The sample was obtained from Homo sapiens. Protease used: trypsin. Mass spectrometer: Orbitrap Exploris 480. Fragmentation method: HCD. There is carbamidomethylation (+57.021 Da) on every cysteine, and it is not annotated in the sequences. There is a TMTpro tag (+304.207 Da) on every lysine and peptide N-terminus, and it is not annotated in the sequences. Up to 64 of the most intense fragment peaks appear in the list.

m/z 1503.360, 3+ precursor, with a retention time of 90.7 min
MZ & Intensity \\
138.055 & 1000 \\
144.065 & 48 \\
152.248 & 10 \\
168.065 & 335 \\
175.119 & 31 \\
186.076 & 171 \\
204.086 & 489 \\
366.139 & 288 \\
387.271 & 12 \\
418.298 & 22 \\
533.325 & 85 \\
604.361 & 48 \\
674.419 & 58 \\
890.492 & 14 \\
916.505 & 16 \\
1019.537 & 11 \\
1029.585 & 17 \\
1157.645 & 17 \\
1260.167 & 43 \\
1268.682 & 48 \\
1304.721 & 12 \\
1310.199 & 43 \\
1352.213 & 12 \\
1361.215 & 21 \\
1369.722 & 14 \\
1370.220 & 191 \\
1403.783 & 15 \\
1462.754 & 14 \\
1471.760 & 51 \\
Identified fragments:
y1 175.119
y3 387.271
y6 674.419
y8 890.492
y9 1019.537
b1 418.298
b2 533.325
b3 604.361
b6 916.505
b7 1029.585
b8 1157.645
b9 1304.721
b10 1403.783
HexNAc fragment 138.055
HexNAc fragment 144.065
HexNAc-2H2O 168.065
HexNAc-H2O 186.076
HexNAc 204.086
HexHexNAc 366.139
Y0(2+) 1268.682
Y1(2+) 1370.220
Y2(2+) 1471.760
Leading candidate: LDAPTNLQFVNETDSTVLVR plus an N-glycan near 1972 Da; its composition is open
Match probability: 90%
Neutral mass: 4507.058 Da